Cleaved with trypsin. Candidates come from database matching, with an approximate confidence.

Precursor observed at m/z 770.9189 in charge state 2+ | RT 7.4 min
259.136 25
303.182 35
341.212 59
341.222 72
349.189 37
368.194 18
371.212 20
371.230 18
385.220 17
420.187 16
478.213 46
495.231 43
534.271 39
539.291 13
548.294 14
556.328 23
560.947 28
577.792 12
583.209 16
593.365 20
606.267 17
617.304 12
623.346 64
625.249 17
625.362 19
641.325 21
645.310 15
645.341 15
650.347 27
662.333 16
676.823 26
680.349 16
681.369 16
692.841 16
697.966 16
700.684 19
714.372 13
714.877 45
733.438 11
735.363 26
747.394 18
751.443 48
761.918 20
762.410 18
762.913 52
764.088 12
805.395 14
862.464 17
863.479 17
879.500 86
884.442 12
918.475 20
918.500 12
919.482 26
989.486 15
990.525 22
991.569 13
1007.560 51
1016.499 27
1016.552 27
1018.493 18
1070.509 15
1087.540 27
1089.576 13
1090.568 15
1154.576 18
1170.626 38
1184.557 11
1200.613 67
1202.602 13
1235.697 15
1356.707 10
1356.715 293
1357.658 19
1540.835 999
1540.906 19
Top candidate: LAWYQQKPGQPPK - confident, 99%
PTMs: none
Intensity explained: 22%
Backbone bonds with an ion: 8 of 12
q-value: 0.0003
Precursor neutral mass: 1539.823 Da
Residues the ladder does not order: P8-Q10, P11-K13
Assignments:
341.222  y3
371.212  b3
385.220  int(QQK)
420.187  int(YQQ)
534.271  b4
606.267  int(WYQQ)
623.346  y6
645.310  b5-NH3
662.333  b5
714.372  y12^2
751.443  y7
761.918  precursor-H2O^2
762.410  precursor-NH3^2
862.464  y8-NH3
879.500  y8
918.475  b7
990.525  y9-NH3
1007.560  y9
1170.626  y10
1200.613  b10
1356.707  y11